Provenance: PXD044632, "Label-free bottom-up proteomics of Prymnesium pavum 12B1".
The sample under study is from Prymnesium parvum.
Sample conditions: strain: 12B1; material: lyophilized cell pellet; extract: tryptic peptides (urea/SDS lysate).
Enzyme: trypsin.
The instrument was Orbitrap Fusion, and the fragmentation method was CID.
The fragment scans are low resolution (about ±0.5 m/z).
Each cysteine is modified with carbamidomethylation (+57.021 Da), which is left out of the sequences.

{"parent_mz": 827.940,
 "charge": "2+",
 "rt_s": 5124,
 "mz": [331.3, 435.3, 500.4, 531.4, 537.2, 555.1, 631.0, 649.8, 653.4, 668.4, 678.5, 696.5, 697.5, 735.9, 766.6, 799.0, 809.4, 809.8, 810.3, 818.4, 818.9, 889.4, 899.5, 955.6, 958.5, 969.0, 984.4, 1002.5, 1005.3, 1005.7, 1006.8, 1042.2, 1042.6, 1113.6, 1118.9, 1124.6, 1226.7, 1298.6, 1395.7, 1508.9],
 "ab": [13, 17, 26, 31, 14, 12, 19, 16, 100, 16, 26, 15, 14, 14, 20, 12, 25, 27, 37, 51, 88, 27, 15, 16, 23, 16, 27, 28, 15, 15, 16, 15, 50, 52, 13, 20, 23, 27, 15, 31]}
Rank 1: LADELASMGVHSIAIK [very high, 99%]
Elemental formula: C72H123N19O23S | Theoretical neutral mass: 1653.8760 Da | Intensity explained: 38% | Bond coverage: 11 of 15 | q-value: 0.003 | Protein match: pyruvate carboxylase (AB1Y20_022075, A0AB34JG84) | Observed mass: 1653.865 Da | Order not fixed by the main ion series: L1-A2, M8-V10, S12-I13
Ion assignments: 818.9 (prec-18^2), 1113.6 (y11), 1042.6 (y10), 531.4 (y5), 1508.9 (b15), 678.5 (y13^2), 1226.7 (y12), 1124.6 (b11), 668.4 (y6), 955.6 (y9), 1395.7 (b14), 735.9 (y14^2), 331.3 (y3)